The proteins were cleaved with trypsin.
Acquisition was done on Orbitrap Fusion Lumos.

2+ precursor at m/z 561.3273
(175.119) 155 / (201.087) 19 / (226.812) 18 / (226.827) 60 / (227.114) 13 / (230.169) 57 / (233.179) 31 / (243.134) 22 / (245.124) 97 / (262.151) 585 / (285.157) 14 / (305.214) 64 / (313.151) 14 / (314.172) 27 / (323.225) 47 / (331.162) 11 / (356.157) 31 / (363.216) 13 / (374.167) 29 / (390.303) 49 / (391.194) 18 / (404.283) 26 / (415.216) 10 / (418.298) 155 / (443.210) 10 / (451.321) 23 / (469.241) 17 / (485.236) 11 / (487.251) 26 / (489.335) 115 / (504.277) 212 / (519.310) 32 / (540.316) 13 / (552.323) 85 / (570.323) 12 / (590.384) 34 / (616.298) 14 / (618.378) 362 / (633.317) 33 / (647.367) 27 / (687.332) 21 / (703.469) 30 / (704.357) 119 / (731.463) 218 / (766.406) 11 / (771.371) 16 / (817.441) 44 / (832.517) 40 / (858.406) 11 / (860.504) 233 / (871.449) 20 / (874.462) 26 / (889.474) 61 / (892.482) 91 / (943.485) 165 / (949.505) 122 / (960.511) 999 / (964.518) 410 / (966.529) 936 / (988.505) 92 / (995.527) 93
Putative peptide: [TMTpro]-LAELESR (prob. 99%)
Mods: a TMTpro tag on the N-terminus; Elemental formula: C42[13C]7H85N11[15N]2O16; Calculated monoisotopic mass: 1120.6413 Da; Precursor mass error: -1.1 ppm; Share of listed intensity explained: 43%; Bond coverage: 6 of 6; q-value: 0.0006; Neutral mass: 1120.640 Da; Residues whose order the peaks leave open: none
Ions assigned:
m/z 175.12: y1
m/z 201.09: int. AE
m/z 243.13: int. EL
m/z 245.12: y2-NH3
m/z 262.15: y2
m/z 305.21: tag ion
m/z 314.17: int. AEL
m/z 374.17: y3-NH3
m/z 390.30: a1
m/z 391.19: y3
m/z 418.30: b1
m/z 443.21: int. AELE
m/z 487.25: y4-NH3
m/z 489.34: b2
m/z 504.28: y4
m/z 552.32: p-H2O²⁺
m/z 590.38: a3
m/z 616.30: y5-NH3
m/z 618.38: b3
m/z 633.32: y5
m/z 687.33: y6-NH3
m/z 703.47: a4
m/z 704.36: y6
m/z 731.46: b4
m/z 860.50: b5